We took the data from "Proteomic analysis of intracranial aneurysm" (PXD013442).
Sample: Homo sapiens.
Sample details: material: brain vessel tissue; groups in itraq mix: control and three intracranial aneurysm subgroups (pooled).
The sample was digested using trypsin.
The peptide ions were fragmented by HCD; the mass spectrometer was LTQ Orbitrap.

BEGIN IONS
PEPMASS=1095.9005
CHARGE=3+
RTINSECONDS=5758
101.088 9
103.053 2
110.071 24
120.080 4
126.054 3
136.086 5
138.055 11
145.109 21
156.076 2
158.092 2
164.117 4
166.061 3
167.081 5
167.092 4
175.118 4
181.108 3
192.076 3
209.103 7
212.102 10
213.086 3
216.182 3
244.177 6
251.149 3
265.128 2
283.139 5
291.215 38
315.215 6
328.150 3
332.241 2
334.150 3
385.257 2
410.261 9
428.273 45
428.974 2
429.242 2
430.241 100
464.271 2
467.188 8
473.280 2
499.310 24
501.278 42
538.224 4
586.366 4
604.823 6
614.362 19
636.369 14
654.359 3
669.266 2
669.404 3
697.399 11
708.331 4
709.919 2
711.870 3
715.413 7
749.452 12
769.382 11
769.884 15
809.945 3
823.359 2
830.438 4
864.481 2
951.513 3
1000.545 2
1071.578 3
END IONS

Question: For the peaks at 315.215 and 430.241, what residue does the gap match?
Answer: Subtraction gives 115.026, which matches the residue mass of aspartate (D) (115.027).

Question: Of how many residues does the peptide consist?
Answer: Peptide length = 29 residues.

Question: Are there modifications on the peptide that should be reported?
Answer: Yes: an iTRAQ 4-plex tag on the N-terminus, deamidation on N7 and an iTRAQ 4-plex tag on K29.

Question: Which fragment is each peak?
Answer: 291.215 y(1), 428.273 y(2), 499.310 y(3), 636.369 y(4), 749.452 y(5), 864.481 y(6), 951.513 y(7), 244.177 b(1), 315.215 b(2), 430.241 b(3), 501.278 b(4), 614.362 b(5), 715.413 b(6), 830.438 b(7), 1000.545 b(9), 1071.578 b(10), 604.823 b(11)++, 654.359 b(12)++, 711.870 b(13)++, 769.382 b(14)++, 410.261 y(2)-H2O, 697.399 b(6)-H2O, 216.182 a(1), 473.280 a(4), 586.366 a(5), 181.108 AH-CO internal, 209.103 AH internal, 212.102 PN internal, 251.149 LH internal, 283.139 PNA internal, 467.188 HVDD internal, 110.071 immonium H, 145.109 cleaved tag, 769.884 b(14)++ isotope

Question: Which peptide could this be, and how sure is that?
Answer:
* [iTRAQ4plex]-VADALTN[Deamidated]AVAHVDDMPNALSALSDLHAHK[iTRAQ4plex] 99%

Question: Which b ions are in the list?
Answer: b1, b2, b3, b4, b5, b6, b7, b9, b10, b11, b12, b13 and b14.